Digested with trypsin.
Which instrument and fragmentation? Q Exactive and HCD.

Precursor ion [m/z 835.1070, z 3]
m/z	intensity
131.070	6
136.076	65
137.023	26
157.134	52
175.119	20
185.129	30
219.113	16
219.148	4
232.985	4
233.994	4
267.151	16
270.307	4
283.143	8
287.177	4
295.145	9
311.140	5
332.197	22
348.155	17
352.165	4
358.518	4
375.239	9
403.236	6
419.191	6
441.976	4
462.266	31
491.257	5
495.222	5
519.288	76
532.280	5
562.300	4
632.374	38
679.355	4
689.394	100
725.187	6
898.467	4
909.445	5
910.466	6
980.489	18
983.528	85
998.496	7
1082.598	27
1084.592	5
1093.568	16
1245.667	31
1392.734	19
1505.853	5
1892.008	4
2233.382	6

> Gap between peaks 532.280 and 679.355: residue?
Taking the difference yields 147.075, in agreement with phenylalanine (F), residue mass 147.068.

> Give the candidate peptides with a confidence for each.
AIFAEFFATLFYVFFGLGSSLR (99%)

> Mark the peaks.
136.076 [Imm-Y] | 157.134 [a2] | 175.119 [y1] | 185.129 [b2] | 219.113 [FA internal] | 267.151 [FF-CO internal] | 283.143 [FY-CO internal] | 295.145 [FF internal] | 311.140 [FY internal] | 332.197 [b3] | 348.155 [FAE internal] | 352.165 [FFG internal] | 375.239 [y3] | 403.236 [b4] | 462.266 [y4] | 495.222 [FAEF internal] | 519.288 [y5] | 532.280 [b5] | 632.374 [y6] | 679.355 [b6] | 689.394 [y7] | 980.489 [b9-H2O] | 983.528 [y9] | 998.496 [b9] | 1082.598 [y10] | 1093.568 [b10-H2O] | 1245.667 [y11] | 1392.734 [y12]

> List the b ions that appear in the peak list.
b2, b3, b4, b5, b6 and b9.

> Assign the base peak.
Peak at m/z 689.394, assigned y7: the last 7 residues (GLGSSLR), charge 1+.

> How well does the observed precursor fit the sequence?
Taking 835.1069 as the calculated m/z, the error equals +0.2 ppm.

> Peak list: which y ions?
y1, y3, y4, y5, y6, y7, y9, y10, y11 and y12.